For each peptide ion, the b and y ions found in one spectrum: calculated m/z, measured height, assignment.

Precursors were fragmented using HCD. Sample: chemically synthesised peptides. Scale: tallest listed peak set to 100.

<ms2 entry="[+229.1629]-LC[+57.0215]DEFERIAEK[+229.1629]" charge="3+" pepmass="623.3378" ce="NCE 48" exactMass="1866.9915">
<mzs>253.163 343.254 376.276 423.274 503.285 505.318 561.329 576.355 590.287 618.312 625.851 689.440 747.354 894.423 1023.465</mzs>
<intensities>5 65 91 10 27 31 8 66 4 100 9 24 63 21 12</intensities>
<ann>"y2++" "b1" "y1" "y5++" "b2" "y2" "y7++" "y3" "b7++" "b3" "y8++" "y4" "b4" "b5" "b6"</ann>
</ms2>

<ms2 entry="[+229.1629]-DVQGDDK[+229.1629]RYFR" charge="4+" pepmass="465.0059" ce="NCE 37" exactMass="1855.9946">
<mzs>175.119 321.180 322.187 333.541 345.197 371.884 410.226 429.233 444.266 458.258 471.919 485.251 499.809 504.942 557.322 572.324 608.832 629.346 643.346 707.375 744.373 756.910 859.399</mzs>
<intensities>20 3 10 100 53 31 2 2 35 2 4 22 7 19 4 10 3 6 4 4 26 2 34</intensities>
<ann>"y1" "y4++" "y2" "y5+++" "b1" "y6+++" "y7+++" "y8+++" "b2" "b8+++" "y9+++" "y3" "y5++" "y10+++" "y6++" "b3" "b7++" "b4" "y8++" "y9++" "b5" "y10++" "b6"</ann>
</ms2>

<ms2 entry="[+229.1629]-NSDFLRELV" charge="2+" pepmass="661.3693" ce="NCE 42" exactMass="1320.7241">
<mzs>118.086 231.170 344.213 431.245 481.766 516.314 546.272 602.830 629.398 693.341 776.466 806.425 891.493 978.525</mzs>
<intensities>4 14 16 8 19 5 100 4 6 61 34 22 3 5</intensities>
<ann>"y1" "y2" "b1" "b2" "b6++" "y4" "b3" "b8++" "y5" "b4" "y6" "b5" "y7" "y8"</ann>
</ms2>

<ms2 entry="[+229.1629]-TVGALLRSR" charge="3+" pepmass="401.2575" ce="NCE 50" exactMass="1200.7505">
<mzs>175.119 209.630 262.151 266.172 331.218 386.743 418.252 430.286 436.277 487.308 558.345 671.429 715.457 772.479</mzs>
<intensities>59 1 33 2 100 4 1 43 2 98 20 1 4 3</intensities>
<ann>"y1" "y3++" "y2" "y4++" "b1" "y7++" "y3" "b2" "y8++" "b3" "b4" "b5" "y6" "y7"</ann>
</ms2>

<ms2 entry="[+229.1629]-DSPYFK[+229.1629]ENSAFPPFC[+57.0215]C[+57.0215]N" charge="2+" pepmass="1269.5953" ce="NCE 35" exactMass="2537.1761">
<mzs>293.091 345.197 432.229 453.122 692.345 697.243 720.382 763.898 794.296 799.417 839.414 872.951 921.477 941.364 1043.538 1196.672 1325.714 1439.757 1526.789 1597.826 1744.895</mzs>
<intensities>7 21 9 10 8 17 8 19 100 41 5 41 6 5 2 7 7 6 7 9 10</intensities>
<ann>"y2" "b1" "b2" "y3" "b4" "y5" "b8++" "b9++" "y6" "b10++" "b5" "b11++" "b12++" "y7" "b14++" "b6" "b7" "b8" "b9" "b10" "b11"</ann>
</ms2>

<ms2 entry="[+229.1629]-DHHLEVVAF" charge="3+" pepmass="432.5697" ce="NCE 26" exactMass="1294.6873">
<mzs>166.086 237.123 310.161 345.197 366.703 431.224 480.759 482.256 530.293 565.811 619.315 732.399 861.442</mzs>
<intensities>52 12 14 5 15 98 100 7 32 10 8 4 1</intensities>
<ann>"y1" "y2" "b3++" "b1" "b4++" "b5++" "b6++" "b2" "b7++" "b8++" "b3" "b4" "b5"</ann>
</ms2>

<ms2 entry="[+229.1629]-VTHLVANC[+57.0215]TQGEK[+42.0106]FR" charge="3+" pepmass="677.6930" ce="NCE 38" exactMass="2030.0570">
<mzs>175.119 284.176 322.187 329.239 340.718 390.252 425.771 430.286 482.793 492.293 562.808 567.345 621.336 678.357 680.429 779.498 801.396 806.416 850.535 907.463 964.578 1067.494 1181.537 1252.574 1351.642</mzs>
<intensities>13 75 7 8 60 24 14 24 10 11 3 100 4 40 25 11 2 18 4 20 4 12 11 18 5</intensities>
<ann>"y1" "b3++" "y2" "b1" "b4++" "b5++" "b6++" "b2" "b7++" "y3" "b8++" "b3" "y4" "y5" "b4" "b5" "y13++" "y6" "b6" "y7" "b7" "y8" "y9" "y10" "y11"</ann>
</ms2>

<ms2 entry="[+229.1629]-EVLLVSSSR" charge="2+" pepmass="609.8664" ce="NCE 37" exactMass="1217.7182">
<mzs>175.119 262.151 349.183 359.213 436.215 458.281 535.283 571.365 648.367 684.449 761.452 783.518 860.520 870.550</mzs>
<intensities>100 6 7 58 11 44 11 90 22 100 36 40 63 18</intensities>
<ann>"y1" "y2" "y3" "b1" "y4" "b2" "y5" "b3" "y6" "b4" "y7" "b5" "y8" "b6"</ann>
</ms2>

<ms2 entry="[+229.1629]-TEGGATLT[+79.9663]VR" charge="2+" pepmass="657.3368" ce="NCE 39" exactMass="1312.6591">
<mzs>175.119 274.187 331.218 460.260 517.282 574.303 645.341 746.388 859.472 1139.555</mzs>
<intensities>100 43 19 20 7 14 34 36 10 7</intensities>
<ann>"y1" "y2" "b1" "b2" "b3" "b4" "b5" "b6" "b7" "b9"</ann>
</ms2>

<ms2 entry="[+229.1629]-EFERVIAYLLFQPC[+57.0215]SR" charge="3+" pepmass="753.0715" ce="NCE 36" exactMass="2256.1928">
<mzs>175.119 262.151 359.213 396.216 445.750 502.292 519.234 537.811 619.343 635.324 647.293 675.885 732.427 794.361 805.961 869.990 907.445 950.001 1020.530 1183.593 1237.678 1254.630 1350.762 1466.782</mzs>
<intensities>60 10 10 50 20 10 80 30 60 20 30 80 100 80 40 40 60 10 50 30 10 20 20 20</intensities>
<ann>"y1" "y2" "b1" "b4++" "b5++" "b6++" "y4" "b7++" "b8++" "b3" "y5" "b9++" "b10++" "y6" "b11++" "b12++" "y7" "y15++" "y8" "y9" "b8" "y10" "b9" "y12"</ann>
</ms2>

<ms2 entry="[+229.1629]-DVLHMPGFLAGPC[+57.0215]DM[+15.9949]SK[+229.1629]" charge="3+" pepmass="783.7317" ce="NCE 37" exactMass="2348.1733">
<mzs>345.197 347.708 376.276 413.228 443.204 444.266 461.755 463.308 490.265 491.730 520.241 557.350 563.799 610.343 620.341 655.860 694.409 725.370 825.449 885.401 979.523 982.453 1039.475 1110.512 1126.592 1239.676 1310.713</mzs>
<intensities>18 67 24 21 3 34 3 27 26 15 5 100 19 13 6 2 97 10 54 6 3 6 11 6 3 2 1</intensities>
<ann>"b1" "b4++" "y1" "b5++" "y5++" "b2" "b6++" "y2" "b7++" "y6++" "y7++" "b3" "b8++" "y3" "b9++" "b10++" "b4" "y4" "b5" "y5" "b7" "y6" "y7" "y8" "b8" "b9" "b10"</ann>
</ms2>